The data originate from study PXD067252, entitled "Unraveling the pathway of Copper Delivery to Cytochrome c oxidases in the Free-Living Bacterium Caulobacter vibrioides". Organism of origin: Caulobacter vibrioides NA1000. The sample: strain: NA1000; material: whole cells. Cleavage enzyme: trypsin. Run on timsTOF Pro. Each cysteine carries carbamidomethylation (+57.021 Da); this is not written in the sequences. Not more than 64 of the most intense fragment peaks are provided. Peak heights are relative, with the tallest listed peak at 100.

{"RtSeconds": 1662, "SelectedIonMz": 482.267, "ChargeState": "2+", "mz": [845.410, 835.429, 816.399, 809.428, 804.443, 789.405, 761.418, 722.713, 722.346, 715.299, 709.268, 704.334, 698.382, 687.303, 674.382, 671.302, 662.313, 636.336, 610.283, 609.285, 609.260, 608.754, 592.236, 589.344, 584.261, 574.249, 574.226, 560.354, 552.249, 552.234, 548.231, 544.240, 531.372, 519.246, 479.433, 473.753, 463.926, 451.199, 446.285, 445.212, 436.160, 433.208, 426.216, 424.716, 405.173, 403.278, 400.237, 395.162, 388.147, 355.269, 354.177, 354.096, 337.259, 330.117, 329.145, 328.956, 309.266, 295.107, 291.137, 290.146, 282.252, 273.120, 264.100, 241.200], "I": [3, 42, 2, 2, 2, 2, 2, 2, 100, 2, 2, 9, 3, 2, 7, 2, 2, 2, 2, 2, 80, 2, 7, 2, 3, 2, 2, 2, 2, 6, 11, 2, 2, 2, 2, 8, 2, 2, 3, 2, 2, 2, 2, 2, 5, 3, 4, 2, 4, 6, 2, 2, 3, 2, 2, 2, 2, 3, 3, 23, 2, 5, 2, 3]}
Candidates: {"KLLGFDDR": 0.99}
Chemical formula: C43H70N12O13
Calculated mass: 962.5185 Da
Explained intensity: 74%
Backbone bonds with an ion: 7 of 7
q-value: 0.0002
Source protein: Polyribonucleotide nucleotidyltransferase (pnp, B8GWZ0)
Location: 677-684
Specificity: one end was not made by the enzyme
Order not fixed by the main ion series: none
Interpreted peaks: 273.120 -> y2-17; 290.146 -> y2; 337.259 -> b3-18; 355.269 -> b3; 388.147 -> y3-17; 405.173 -> y3; 433.208 -> internal LGFD; 473.753 -> precursor-17^2; 552.234 -> y4; 592.236 -> y5-17; 609.260 -> y5; 674.382 -> b6; 704.334 -> y6-18; 722.346 -> y6; 761.418 -> a7; 789.405 -> b7; 835.429 -> y7